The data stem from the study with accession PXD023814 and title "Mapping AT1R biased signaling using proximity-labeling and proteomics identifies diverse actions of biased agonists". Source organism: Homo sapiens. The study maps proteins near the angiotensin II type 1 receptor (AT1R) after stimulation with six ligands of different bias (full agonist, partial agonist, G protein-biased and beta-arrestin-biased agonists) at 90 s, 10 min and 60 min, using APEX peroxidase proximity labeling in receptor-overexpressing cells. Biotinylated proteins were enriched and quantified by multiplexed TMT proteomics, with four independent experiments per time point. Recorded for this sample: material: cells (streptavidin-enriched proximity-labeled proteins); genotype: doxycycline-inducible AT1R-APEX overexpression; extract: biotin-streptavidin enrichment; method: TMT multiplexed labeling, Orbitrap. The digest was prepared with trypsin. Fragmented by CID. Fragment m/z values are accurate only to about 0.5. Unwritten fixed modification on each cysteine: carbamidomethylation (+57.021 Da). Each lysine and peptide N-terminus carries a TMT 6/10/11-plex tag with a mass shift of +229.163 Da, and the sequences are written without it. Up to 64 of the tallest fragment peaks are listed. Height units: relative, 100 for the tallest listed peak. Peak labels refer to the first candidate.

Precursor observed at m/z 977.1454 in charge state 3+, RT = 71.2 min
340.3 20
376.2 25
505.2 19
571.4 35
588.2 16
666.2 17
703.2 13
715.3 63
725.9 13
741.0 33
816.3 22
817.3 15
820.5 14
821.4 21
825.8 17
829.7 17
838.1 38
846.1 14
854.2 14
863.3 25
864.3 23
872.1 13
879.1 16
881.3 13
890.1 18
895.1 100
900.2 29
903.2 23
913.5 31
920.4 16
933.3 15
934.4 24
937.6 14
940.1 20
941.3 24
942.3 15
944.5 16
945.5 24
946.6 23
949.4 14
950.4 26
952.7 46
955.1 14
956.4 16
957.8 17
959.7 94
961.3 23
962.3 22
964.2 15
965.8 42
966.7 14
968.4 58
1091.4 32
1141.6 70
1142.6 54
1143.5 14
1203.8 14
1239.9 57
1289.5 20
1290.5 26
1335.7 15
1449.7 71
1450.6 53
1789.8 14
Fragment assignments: y1 376.2; y8^2 571.4; y11^2 741.0; y5 816.3; y12^2 821.4; b13^2 838.1; b14^2 895.1; b15-18^2 934.4; y6 945.5; y14^2 949.4; y8 1141.6; y8 isotope 1142.6; b10 1289.5; b11 1449.7; b11 isotope 1450.6
Best hit: LDSEEGDGAWCPEIPVEPDDLK
Confidence in the match: strong
Cleavages seen: 8 of 21
Protein's organism: Homo sapiens
Observed mass: 2928.414 Da
Order not shown by the fragments: L1-G8, A9-W10, P12-E13, P15-V16, P18-L21